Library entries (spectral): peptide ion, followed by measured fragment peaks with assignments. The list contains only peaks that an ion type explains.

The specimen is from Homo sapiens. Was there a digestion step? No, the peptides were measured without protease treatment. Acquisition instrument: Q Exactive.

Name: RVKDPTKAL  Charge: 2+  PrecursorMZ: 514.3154
[132.101, 12] y1
[203.139, 24] y2
[230.150, 14] int TK
[327.202, 32] int PTK
[331.233, 52] y3
[384.271, 21] b3
[398.240, 44] int PTKA
[481.289, 14] b4-H2O
[482.274, 15] b4-NH3
[499.299, 335] b4
[529.334, 113] y5
[596.353, 16] b5
[669.400, 38] a6
[679.388, 136] b6-H2O
[697.398, 159] b6
[807.482, 86] b7-H2O
[808.460, 21] b7-NH3
[825.492, 545] b7
[868.535, 51] a8
[878.520, 348] b8-H2O
[896.531, 470] b8
[1027.625, 999] precursor
Assignment confidence: very strong

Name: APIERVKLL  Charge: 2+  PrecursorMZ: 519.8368
[132.102, 20] y1
[141.102, 93] a2
[169.097, 96] b2
[183.149, 36] int PI-CO
[211.144, 17] int PI
[245.185, 112] y2
[282.181, 13] b3
[373.280, 22] y3
[411.223, 13] b4
[513.313, 27] int ERVK
[567.324, 39] b5
[628.453, 50] y5
[638.400, 21] a6
[666.392, 44] b6
[723.453, 262] int PIERVK
[739.484, 68] y6-H2O
[757.492, 241] y6
[794.488, 510] b7
[852.561, 24] y7-H2O
[870.576, 492] y7
[907.574, 551] b8
[949.621, 80] y8-H2O
[967.629, 999] y8
[1038.667, 964] precursor
Assignment confidence: very strong

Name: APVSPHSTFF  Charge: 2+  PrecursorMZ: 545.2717
[141.102, 782] a2
[166.086, 644] y1
[169.097, 999] b2
[169.133, 429] int PV-CO
[197.128, 235] int PV
[235.119, 292] int PH
[268.166, 149] b3
[304.141, 105] int SPH-H2O
[313.155, 419] y2
[322.150, 182] int SPH
[421.220, 103] int VSPH
[518.275, 128] int PVSPH
[570.266, 153] int PHSTF
[620.283, 115] y5-H2O
[638.293, 840] y5
[676.346, 144] b7
[717.335, 171] y6-H2O
[735.346, 962] y6
[759.377, 579] b8-H2O
[777.390, 427] b8
[822.377, 940] y7
[896.466, 375] a9
[906.443, 172] b9-H2O
[921.444, 984] y8
[924.461, 207] b9
Assignment confidence: very strong